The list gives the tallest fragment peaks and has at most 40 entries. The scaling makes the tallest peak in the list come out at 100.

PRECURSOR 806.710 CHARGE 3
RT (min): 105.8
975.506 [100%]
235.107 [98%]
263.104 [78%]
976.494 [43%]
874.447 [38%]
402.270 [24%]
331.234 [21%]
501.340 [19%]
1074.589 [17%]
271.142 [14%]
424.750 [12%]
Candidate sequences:
1. DFLNSSM(+15.99)FGTGGNVTDEEVAALK, probability 0.90
Modified residues: oxidation on M7
Monoisotopic mass: 2417.1057 Da
Explained intensity: 84%
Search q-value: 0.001
Species: Ramazzottius varieornatus
Order not shown by the fragments: D1-F2, L3-V14, D16-E18, A21-K23
Peak identities: 235.107 a2 | 263.104 b2 | 271.142 int(GNV) | 331.234 y3 | 402.270 y4 | 501.340 y5 | 874.447 y8 | 975.506 y9

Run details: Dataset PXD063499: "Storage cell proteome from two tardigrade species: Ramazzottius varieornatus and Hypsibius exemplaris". Species in the dataset: Ramazzottius varieornatus and Hypsibius exemplaris. Experimental condition: material: storage cells; treatment: starved 48 h. Cleavage enzyme: trypsin. Fragmentation by HCD; spectra measured on Orbitrap Exploris 480.